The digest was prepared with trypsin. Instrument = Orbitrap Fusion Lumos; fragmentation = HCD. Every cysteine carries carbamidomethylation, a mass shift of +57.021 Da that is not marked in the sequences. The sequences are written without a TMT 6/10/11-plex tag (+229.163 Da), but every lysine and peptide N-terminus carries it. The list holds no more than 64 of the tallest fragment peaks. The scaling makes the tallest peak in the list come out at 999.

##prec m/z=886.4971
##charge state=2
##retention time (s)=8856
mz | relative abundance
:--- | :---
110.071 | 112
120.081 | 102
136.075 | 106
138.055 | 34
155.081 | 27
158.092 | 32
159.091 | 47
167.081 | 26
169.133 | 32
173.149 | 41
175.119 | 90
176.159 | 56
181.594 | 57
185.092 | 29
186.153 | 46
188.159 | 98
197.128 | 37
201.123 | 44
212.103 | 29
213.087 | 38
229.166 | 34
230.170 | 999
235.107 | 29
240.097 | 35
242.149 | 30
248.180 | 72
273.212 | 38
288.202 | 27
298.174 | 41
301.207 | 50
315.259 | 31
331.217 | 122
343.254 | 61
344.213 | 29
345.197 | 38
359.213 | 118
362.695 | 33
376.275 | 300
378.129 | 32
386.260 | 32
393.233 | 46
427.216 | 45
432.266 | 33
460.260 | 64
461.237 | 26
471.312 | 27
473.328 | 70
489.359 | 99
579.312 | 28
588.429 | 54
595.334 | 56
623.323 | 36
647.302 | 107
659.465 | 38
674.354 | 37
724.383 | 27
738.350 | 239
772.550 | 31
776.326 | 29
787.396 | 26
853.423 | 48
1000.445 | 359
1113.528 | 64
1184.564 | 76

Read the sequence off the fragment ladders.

The neutral mass calculated from the precursor m/z 886.4971 and charge 2+ is 1770.980 Da.

We read the y series from the C-terminus, starting from water plus a proton (19.018):
y1 376.275: +357.257 = K(+229.16)
y2 489.359: +113.084 = L/I
y3 588.429: +99.070 = V
y4 659.465: +71.036 = A
y5 772.550: +113.085 = L/I
Last y ion to whole peptide (MH+): 999.44 = residues left unassigned

We read the b series from the N-terminus, starting from a proton (1.007):
b1 359.213: +358.206 = E with the terminal +229.16
b2 460.260: +101.047 = T
b3 623.323: +163.063 = Y
b4 738.350: +115.027 = D
b6 1000.445: +262.095 = a gap consistent with D + F, or M + M
b7 1113.528: +113.083 = L/I
b8 1184.564: +71.036 = A
Remaining mass between the last b ion and MH+ - H2O: 569.41 = residues left unassigned

Partial sequence: ETYD[262.095]LAVLK. Mass does not tell L from I, so L stands for either.

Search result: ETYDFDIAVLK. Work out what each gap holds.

262.095 = FD (calculated 262.095)
The peptide's calculated mass is 1770.981 Da.

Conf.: 99%
Labelled peaks: 230.170 is cleaved tag, 1000.445 is b6, 376.275 is y1, 738.350 is b4, 331.217 is a1, 359.213 is b1, 136.075 is imm Y, 120.081 is imm F, 489.359 is y2, 1184.564 is b8, 1113.528 is b7, 460.260 is b2, 595.334 is a3, 588.429 is y3, 659.465 is y4, 623.323 is b3, 432.266 is a2, 378.129 is internal DFD, 772.550 is y5